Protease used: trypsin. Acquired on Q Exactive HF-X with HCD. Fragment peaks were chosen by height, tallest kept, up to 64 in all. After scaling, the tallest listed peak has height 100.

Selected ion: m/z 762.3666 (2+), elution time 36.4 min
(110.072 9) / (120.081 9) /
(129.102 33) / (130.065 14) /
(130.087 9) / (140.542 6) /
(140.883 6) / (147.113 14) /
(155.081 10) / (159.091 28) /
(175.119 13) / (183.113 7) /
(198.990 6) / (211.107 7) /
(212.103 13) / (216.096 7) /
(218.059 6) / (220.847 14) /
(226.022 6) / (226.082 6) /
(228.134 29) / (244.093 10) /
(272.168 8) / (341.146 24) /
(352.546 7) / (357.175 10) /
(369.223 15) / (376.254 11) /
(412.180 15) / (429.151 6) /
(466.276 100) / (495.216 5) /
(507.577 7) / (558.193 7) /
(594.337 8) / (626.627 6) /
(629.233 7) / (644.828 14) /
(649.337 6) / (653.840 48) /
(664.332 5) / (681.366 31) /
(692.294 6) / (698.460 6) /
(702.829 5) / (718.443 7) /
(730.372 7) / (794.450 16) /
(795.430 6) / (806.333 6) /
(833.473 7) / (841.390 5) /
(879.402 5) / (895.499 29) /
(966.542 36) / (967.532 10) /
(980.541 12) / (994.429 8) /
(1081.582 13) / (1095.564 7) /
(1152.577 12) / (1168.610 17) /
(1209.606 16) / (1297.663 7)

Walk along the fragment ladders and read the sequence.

The neutral mass is 1522.719 Da for the 2+ precursor at m/z 762.3666.

Starting from water plus a proton (19.018), the y series reads from the C-terminus:
y1 175.119: +156.101 = R
y2 272.168: +97.049 = P
y3 369.223: +97.055 = P
y4 466.276: +97.053 = P
y5 594.337: +128.061 = Q
y6 681.366: +87.029 = S
y7 794.450: +113.084 = L/I
y8 895.499: +101.049 = T
y9 966.542: +71.043 = A
MH+ minus the last y ion: 557.18 = a stretch of undetermined residues

For the b series, read from the N-terminus and start from a proton (1.007):
b(n) 218.059: +217.052 = tentatively C + N, order unknown
b(n) 429.151: +211.092 = tentatively N + P, order unknown
b(n) 558.193: +129.042 = E
b(n) 629.233: +71.040 = A

Together the steps give <gap 217.052><gap 211.092>EATLSQPPPR, with each open stretch written as its mass. Mass does not tell L from I, so L stands for either.

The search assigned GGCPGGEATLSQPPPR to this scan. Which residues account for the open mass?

GGC accounts for the 217.052 gap (calc. 217.052).
PGG accounts for the 211.092 gap (calc. 211.096).
Calculated mass 1522.720 Da; observed 1522.719 Da.

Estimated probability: 99%
Peak assignments: y1 (175.12), y2 (272.17), y3 (369.22), y4 (466.28), y5 (594.34), y6 (681.37), y7 (794.45), y8 (895.50), y9 (966.54), y10 (1095.56), y12 (1209.61), y13++ (653.84), b3 (218.06), b6 (429.15), b7 (558.19), b8 (629.23), y6-NH3 (664.33), y13-H2O++ (644.83), int PG (155.08), int PGG (212.10), int SQ (216.10), int GGE-H2O (226.08), int GGE (244.09), int PGGE (341.15), int PGGEA (412.18)
Probably co-isolated: LNESTFDTQITKK (2+, m/z 762.90): y1 (147.11), b2 (228.13), b3 (357.18), y3 (376.25), y6 (718.44), y7 (833.47), y8 (980.54), y9 (1081.58), y11 (1297.66)